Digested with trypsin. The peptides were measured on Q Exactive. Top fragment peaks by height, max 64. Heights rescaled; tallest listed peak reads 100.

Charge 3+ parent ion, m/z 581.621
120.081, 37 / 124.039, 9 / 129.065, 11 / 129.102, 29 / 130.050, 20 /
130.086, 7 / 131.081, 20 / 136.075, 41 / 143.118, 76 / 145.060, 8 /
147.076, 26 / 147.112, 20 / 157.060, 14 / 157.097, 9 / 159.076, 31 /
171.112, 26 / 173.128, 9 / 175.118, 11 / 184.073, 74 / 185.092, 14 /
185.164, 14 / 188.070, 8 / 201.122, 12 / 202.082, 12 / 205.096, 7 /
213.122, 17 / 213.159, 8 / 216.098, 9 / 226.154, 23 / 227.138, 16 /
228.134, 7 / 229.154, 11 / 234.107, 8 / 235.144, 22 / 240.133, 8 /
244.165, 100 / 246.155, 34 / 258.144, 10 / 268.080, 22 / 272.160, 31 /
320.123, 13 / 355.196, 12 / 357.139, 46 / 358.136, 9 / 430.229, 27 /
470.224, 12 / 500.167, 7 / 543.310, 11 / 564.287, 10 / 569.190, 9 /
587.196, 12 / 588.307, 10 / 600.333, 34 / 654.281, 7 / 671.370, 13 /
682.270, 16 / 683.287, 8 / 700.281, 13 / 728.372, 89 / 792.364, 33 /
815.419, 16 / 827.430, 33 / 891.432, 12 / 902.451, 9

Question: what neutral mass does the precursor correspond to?
Subtract 1.00728 from the m/z and multiply the result by 3: 1741.841 Da.

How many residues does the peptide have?
It has 19 residues.

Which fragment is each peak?
y1-H2O at 129.10, y1-NH3 at 130.09, a2 at 143.12, y1 at 147.11, b2 at 171.11, int SGA at 216.10, y2-H2O at 226.15, y2-NH3 at 227.14, int GLG at 228.13, b3-H2O at 240.13, y2 at 244.17, b3 at 258.14, y5^2 at 272.16, y3-H2O at 355.20, int PSGD at 357.14, y4 at 430.23, int PSGDL at 470.22, y5 at 543.31, y6 at 600.33, y7 at 671.37, y9 at 815.42, y10 at 902.45

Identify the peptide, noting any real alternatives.
GISNPSGDLSSGAGLGEPK
Estimated confidence: confident, 99%

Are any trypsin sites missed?
No missed sites.